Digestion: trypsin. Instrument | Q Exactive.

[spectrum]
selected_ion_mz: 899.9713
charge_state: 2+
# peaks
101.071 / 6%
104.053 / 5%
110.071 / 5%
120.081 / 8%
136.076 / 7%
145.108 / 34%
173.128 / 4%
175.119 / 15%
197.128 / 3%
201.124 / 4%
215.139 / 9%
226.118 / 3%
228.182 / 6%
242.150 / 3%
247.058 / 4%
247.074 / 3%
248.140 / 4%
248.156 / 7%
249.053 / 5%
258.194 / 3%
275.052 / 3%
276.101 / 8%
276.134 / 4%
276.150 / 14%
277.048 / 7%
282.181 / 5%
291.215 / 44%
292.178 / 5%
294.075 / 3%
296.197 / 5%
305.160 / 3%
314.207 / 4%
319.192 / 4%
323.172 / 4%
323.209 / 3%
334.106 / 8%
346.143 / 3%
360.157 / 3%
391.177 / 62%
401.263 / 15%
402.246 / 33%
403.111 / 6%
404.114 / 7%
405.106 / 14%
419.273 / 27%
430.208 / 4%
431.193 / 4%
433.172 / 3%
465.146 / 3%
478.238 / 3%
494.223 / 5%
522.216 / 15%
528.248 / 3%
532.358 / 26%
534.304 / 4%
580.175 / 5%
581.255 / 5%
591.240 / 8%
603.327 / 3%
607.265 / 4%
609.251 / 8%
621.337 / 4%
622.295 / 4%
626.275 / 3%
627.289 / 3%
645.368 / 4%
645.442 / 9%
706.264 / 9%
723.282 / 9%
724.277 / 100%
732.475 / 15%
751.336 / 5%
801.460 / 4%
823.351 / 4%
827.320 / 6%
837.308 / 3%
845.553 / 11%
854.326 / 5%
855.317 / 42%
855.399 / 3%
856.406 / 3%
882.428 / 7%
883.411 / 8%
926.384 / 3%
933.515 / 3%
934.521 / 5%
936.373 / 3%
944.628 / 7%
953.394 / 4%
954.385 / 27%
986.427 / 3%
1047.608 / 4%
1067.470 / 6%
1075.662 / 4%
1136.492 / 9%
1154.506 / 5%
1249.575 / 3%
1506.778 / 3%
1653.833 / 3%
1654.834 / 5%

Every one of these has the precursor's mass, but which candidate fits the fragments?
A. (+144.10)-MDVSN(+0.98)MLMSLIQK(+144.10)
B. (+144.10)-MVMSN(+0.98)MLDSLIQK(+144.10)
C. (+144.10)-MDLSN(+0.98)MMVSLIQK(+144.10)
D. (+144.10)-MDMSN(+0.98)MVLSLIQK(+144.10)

Answer: D
The matched b and y ions number 10 for A, 8 for B, 9 for C and 17 for D.

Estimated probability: 99%
Fragment ions:
y1 291.215
y2 419.273
y3 532.358
y4 645.442
y5 732.475
y6 845.553
y7 944.628
y8 1075.662
b1 276.150
b2 391.177
b3 522.216
b4 609.251
b5 724.277
b6 855.317
b7 954.385
b8 1067.470
b9 1154.506
y2-H2O 401.263
y2-NH3 402.246
y12-NH3 1506.778
b4-H2O 591.240
b5-H2O 706.264
b6-H2O 837.308
b7-H2O 936.373
b9-H2O 1136.492
b10-H2O 1249.575
a1 248.156
a3 494.223
a4 581.255
a6 827.320
int(LS-CO) 173.128
int(LS) 201.124
int(IQ) 242.150
int(DM) 247.074
int(LSL-H2O) 296.197
int(LSL) 314.207
int(DMS) 334.106
int(N(+0.98)MV) 346.143
int(SN(+0.98)MV) 433.172
int(MSN(+0.98)M) 465.146
immonium Q 101.071
immonium M 104.053
cleaved tag 145.108